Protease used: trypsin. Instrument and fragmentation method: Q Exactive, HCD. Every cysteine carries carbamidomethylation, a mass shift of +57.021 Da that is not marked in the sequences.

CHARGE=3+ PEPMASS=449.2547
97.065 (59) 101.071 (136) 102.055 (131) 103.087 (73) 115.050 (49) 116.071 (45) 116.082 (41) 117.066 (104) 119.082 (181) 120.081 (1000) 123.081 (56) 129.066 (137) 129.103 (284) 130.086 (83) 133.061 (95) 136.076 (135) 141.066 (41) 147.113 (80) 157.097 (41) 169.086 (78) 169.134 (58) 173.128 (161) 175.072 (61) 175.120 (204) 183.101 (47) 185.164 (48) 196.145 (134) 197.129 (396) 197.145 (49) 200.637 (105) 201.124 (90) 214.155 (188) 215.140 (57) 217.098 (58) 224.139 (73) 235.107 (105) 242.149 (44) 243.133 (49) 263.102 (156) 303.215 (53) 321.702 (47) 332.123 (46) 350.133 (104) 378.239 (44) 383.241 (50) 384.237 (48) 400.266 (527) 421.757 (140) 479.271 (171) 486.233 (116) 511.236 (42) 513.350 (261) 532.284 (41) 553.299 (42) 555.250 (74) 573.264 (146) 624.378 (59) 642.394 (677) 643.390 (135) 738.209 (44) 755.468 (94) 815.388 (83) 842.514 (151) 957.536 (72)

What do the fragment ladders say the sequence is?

The precursor ion (m/z 449.2547, charge 3+) has a neutral mass of 1344.742 Da.

With water plus a proton (19.018) as the starting point, the y ladder from the C-terminus reads:
y1 175.120: +156.102 = R
y2 303.215: +128.095 = K
y3 400.266: +97.051 = P
y4 513.350: +113.084 = L/I
y5 642.394: +129.044 = E
y6 755.468: +113.074 = L/I
y7 842.514: +87.046 = S
y8 957.536: +115.022 = D
Step from the final y ion to the whole peptide (MH+): 388.21 = an unresolved gap

These singly charged ions give only part of the sequence: <gap 388.21>DSLELPKR. Mass does not tell L from I, so L stands for either.

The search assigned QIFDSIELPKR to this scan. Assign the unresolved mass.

388.21 = QIF (calculated 388.211)
The whole peptide comes to 1344.740 Da, against 1344.742 measured.

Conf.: 99%
Fragment assignments:
immonium F	120.081
y5	642.394
y3	400.266
y4	513.350
y1	175.120
a2	214.155
y8^2	479.271
internal-SI-CO	173.128
internal-FD	263.102
y7	842.514
b5-H2O	573.264
y7^2	421.757
a1	101.071
immonium E	102.055
b4-H2O	486.233
y3^2	200.637
internal-FD-CO	235.107
internal-FDS	350.133
y6	755.468
internal-SI	201.124
b7-H2O	815.388
b2-H2O	224.139
y8	957.536
y5-H2O	624.378
internal-IE-CO	215.140
y2	303.215
y3-NH3	383.241
internal-IE	243.133
y5^2	321.702
internal-FDS-H2O	332.123
y6^2	378.239
b2	242.149